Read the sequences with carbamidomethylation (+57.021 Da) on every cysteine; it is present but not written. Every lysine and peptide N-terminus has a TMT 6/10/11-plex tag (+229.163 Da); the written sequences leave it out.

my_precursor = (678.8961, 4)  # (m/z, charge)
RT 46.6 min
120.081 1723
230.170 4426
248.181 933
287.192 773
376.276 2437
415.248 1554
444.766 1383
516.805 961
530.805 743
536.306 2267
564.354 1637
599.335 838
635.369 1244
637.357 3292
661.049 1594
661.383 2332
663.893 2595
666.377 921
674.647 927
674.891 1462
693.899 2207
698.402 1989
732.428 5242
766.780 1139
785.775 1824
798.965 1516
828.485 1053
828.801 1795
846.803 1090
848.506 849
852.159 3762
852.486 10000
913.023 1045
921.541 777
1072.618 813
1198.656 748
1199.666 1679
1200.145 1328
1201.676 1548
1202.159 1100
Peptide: GQPSVLQVVNLPIVERPVCK + a sodium ion in place of a proton (+21.982 Da) (site open) [strong, 90%]
Protein match: Prothrombin (F2, P00734)
Neutral mass: 2711.555 Da
Peak assignments:
* 230.170 = cleaved tag
* 287.192 = b1
* 376.276 = y1
* 415.248 = b2
* 444.766 = y5^2
* 536.306 = y2
* 599.335 = b4
* 635.369 = y3
* 666.377 = y9-NH3^2
* 674.647 = precursor-NH3^4
* 674.891 = y9^2
* 698.402 = b5
* 732.428 = y4
* 766.780 = y18^3
* 921.541 = b7-H2O

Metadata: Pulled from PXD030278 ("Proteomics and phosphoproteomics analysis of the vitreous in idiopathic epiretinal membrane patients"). The sample was obtained from Homo sapiens. The protein sample was treated with trypsin for digestion. Note that the data were acquired on Orbitrap Exploris 480 with HCD fragmentation.